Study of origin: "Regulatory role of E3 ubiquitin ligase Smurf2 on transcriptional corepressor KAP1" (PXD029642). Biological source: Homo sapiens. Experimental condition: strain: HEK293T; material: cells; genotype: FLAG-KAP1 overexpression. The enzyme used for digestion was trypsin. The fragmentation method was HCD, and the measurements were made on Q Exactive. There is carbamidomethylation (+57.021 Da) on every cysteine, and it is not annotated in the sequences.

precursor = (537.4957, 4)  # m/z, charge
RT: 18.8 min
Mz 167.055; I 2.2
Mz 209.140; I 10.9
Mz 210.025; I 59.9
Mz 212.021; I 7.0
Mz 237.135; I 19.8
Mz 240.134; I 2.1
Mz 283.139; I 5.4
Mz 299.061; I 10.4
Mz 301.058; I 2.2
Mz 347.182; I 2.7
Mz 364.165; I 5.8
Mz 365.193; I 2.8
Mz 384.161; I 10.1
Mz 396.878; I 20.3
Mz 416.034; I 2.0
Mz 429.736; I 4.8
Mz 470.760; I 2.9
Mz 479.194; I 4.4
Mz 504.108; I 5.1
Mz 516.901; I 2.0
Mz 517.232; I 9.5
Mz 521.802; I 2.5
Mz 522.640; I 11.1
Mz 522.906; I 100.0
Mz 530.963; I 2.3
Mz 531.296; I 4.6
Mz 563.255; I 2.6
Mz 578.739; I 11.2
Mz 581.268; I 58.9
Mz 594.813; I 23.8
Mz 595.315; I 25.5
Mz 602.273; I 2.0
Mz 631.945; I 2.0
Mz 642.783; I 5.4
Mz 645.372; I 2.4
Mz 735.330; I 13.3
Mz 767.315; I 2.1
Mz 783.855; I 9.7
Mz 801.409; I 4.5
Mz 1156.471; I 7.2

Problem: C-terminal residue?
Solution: Lysine (K)

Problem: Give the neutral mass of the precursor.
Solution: Multiplying (m/z − 1.00728) by 4 gives a neutral mass of 2145.954 Da.

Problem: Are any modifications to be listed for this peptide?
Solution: None.

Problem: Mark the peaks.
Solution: y13³⁺ (522.906); b5 (581.268); b2 (237.135); y9²⁺ (578.739); a2 (209.140); y6²⁺ (384.161); y13²⁺ (783.855); y9 (1156.471); y3 (364.165); internal-PGQ (283.139); y10²⁺ (642.783); y4 (479.194); b3 (365.193); b3-H2O (347.182); b5-H2O (563.255); y6 (767.315)

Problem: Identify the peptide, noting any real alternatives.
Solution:
#1 HVQTDPGQKPYECKDCGK - 99%

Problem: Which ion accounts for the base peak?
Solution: Peak at m/z 522.906, assigned y13³⁺: the last 13 residues (PGQKPYECKDCGK), charge 3+.

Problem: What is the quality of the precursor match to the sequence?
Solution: Calculated m/z 537.4966 implies an error of -1.6 ppm.

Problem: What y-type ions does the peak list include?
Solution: y3, y4, y6, y9, y10 and y13.